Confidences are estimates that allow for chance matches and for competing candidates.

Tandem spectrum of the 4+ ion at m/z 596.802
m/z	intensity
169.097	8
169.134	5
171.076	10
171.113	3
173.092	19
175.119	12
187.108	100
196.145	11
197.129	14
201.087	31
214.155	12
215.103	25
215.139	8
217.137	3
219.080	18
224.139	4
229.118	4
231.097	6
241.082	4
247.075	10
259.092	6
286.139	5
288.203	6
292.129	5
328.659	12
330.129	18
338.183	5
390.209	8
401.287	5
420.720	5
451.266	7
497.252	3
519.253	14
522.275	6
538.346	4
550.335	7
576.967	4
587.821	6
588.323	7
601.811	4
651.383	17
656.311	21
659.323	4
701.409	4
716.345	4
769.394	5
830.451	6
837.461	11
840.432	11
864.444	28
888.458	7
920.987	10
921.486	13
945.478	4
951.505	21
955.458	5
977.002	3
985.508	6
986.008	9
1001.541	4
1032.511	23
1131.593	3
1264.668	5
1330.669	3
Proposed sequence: DVAEEIGSYRPVIDALHEQSR 0.99
Mods: none
Formula: C102H162N30O36
Calculated monoisotopic mass: 2383.1768 Da
Intensity explained: 61%
Cleavages seen: 13 of 20
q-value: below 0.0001
Species: Dicentrarchus labrax
Stretches of unproven order: D1-V2, G7-R10, P11-I13, Q19-S20
Peak labels: 169.134 = int PV-CO | 171.113 = int VA | 173.092 = int AE-CO | 175.119 = y1+ | 187.108 = a2+ | 197.129 = int PV | 201.087 = int AE | 215.103 = b2+ | 229.118 = int ID | 231.097 = int EE-CO | 241.082 = int EE-H2O | 259.092 = int EE | 286.139 = b3+ | 328.659 = y5++ | 330.129 = int AEE | 390.209 = y3+ | 420.720 = y7++ | 519.253 = y4+ | 656.311 = y5+ | 769.394 = y6+ | 840.432 = y7+ | 864.444 = y15++ | 920.987 = y16++ | 921.486 = y16++ isotope | 955.458 = y8+ | 977.002 = y17-NH3++ | 985.508 = y17++ | 986.008 = y17++ isotope | 1264.668 = y11+
Apparently also in the isolation window: QINWTVLYR/2 at m/z 596.83, with 338.183 = y2+ | 451.266 = y3+ | 550.335 = y4+ | 651.383 = y5+ | 837.461 = y6+ | 951.505 = y7+

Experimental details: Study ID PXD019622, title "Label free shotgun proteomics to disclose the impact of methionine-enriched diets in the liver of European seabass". Sample: Dicentrarchus labrax. The sample: material: liver; time: 85 days of feeding. Digestion enzyme: trypsin. Note that the instrument was Q Exactive.